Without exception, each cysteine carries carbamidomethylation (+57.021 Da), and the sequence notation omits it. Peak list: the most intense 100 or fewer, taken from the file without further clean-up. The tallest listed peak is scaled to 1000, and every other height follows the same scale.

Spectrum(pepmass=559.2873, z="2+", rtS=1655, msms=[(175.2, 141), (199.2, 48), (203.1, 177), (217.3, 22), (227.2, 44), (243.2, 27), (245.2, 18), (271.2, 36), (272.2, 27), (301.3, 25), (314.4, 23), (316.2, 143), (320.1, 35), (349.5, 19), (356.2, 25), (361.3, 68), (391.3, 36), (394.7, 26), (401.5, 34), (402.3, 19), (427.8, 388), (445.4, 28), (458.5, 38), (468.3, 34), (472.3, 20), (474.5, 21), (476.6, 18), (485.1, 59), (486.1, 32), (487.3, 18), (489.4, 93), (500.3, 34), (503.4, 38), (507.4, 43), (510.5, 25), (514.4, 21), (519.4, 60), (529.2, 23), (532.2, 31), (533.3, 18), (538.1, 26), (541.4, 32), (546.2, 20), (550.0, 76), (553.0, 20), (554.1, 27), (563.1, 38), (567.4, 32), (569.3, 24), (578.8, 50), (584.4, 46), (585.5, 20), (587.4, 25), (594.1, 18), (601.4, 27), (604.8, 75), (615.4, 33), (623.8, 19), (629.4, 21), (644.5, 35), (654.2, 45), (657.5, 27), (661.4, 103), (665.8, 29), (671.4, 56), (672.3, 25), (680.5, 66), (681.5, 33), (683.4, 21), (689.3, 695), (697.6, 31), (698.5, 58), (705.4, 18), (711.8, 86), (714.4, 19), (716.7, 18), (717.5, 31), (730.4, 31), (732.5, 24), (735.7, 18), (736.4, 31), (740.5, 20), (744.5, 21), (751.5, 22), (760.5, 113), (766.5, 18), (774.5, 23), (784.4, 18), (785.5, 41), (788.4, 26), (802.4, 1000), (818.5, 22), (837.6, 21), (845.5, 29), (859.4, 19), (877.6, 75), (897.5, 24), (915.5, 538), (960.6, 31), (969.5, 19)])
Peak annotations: 361.3 (y3 +GER), 489.4 (y4 +Q), 689.3 (y6 +EA), 802.4 (y7 +L), 915.5 (y8 +I), 203.1 (b2 +AM), 316.2 (b3 +I), 629.4 (b6 +LEA), 671.4 (y6-H2O), 897.5 (y8-H2O), 175.2 (y1 or a2)
Suggested sequence: AMILEAQGER (99%)
PTMs: none
Chemical formula: C46H80N14O16S
Calculated monoisotopic mass: 1116.5597 Da
Error: +0.3 ppm
Order taken from the database: A1-M2, E5-A6, G8-R10

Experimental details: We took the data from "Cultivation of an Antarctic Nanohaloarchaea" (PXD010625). Recorded for this sample: run type: fraction series; organism: Candidatus Nanohaloarchaeum antarcticus with Halorubrum lacusprofundi (enrichment co-culture); material: cells (whole cell protein extract); extract: SDS-PAGE gel slice, in-gel trypsin digest; fraction: gel slice below 52 kDa. Protein digestion was performed with trypsin. Instrument | Orbitrap Fusion Lumos. Low-resolution MS/MS; allow 0.5 m/z on fragment masses.